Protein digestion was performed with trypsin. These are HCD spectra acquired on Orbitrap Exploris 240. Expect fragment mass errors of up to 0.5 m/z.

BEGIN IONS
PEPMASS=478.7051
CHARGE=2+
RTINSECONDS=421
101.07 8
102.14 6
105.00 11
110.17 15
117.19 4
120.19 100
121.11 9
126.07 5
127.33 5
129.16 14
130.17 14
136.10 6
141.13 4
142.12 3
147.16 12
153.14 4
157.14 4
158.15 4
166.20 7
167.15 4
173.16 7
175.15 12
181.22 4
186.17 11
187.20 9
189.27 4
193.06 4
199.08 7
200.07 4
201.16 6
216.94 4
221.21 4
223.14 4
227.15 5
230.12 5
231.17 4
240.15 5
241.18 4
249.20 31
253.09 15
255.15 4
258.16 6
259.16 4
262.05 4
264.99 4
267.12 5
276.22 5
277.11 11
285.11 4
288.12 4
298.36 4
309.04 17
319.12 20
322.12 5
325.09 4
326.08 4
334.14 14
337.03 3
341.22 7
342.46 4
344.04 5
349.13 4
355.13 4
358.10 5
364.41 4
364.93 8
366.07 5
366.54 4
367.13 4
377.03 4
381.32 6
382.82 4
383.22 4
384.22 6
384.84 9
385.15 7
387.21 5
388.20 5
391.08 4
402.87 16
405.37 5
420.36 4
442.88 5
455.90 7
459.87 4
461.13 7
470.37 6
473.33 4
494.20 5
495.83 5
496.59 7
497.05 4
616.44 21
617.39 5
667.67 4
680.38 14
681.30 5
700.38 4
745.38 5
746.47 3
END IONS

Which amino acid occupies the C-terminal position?
K = lysine.

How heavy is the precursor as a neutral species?
The value is 955.396 Da, the product of (m/z − 1.00728) and 2.

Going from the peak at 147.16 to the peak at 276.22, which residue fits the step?
Peak-to-peak difference 129.06; matches glutamate (E), residue mass 129.04.

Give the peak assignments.
| m/z | ion |
|---|---|
| 147.16 | y1 +K |
| 276.22 | y2 +E |
| 680.38 | y6 |
| 277.11 | b2 +FE |
| 334.14 | b3 +G |
| 129.16 | y1-H2O |
| 130.17 | y1-NH3 |
| 249.20 | a2 |

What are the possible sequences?
FEGEM[+15.9949]AEK
Confidence: 99%

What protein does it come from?
Lambda crystallin-like protein (406119, A0A7M6UCJ0), residues 271 to 278 (not unique: other genes encoding it, 1).

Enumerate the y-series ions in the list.
y1, y2 and y6.

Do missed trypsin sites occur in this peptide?
No missed sites.

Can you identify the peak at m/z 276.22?
m/z 276.22 = y2; the last 2 residues (EK), charge 1+.